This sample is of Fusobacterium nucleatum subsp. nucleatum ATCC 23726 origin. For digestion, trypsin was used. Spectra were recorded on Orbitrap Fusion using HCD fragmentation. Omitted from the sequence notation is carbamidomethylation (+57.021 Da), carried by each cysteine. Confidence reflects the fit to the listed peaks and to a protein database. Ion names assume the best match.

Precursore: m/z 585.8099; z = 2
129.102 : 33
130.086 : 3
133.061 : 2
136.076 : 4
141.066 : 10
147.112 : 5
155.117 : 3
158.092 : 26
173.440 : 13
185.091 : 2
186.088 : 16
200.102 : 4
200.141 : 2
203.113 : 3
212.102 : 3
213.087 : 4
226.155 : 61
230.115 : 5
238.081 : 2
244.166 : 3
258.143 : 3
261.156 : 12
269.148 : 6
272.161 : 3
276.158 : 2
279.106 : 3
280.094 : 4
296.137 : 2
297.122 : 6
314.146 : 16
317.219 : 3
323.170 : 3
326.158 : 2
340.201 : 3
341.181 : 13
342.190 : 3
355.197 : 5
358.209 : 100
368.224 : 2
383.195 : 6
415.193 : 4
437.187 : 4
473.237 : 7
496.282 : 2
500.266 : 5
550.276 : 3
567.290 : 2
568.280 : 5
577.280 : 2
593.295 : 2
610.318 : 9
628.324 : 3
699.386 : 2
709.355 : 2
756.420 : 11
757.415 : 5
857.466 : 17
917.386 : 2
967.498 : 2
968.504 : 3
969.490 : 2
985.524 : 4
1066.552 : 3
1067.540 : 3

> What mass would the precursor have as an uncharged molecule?
Result 1169.605 Da; calc: (m/z − 1.00728) × 2.

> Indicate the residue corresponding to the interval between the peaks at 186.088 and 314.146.
Spacing 128.058 -> glutamine (Q), residue mass 128.059.

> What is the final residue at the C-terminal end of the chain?
Asparagine, symbol N.

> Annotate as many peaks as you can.
133.061 y1
261.156 y2
358.209 y3
473.237 y4
756.420 y7
857.466 y8
985.524 y9
186.088 b2
314.146 b3
415.193 b4
341.181 y3-NH3
968.504 y9-NH3
296.137 b3-H2O
297.122 b3-NH3
567.290 b6-H2O
568.280 b6-NH3
158.092 a2
185.091 DP-CO internal
200.102 AQ internal
212.102 QT-H2O internal
213.087 DP internal
226.155 PK internal
230.115 QT internal
272.161 TGL internal

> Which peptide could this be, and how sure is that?
1. NAQTGLLDPKN | firm

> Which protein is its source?
Uncharacterized protein (HMPREF0397_1545, D5REB0), residues 48 to 58.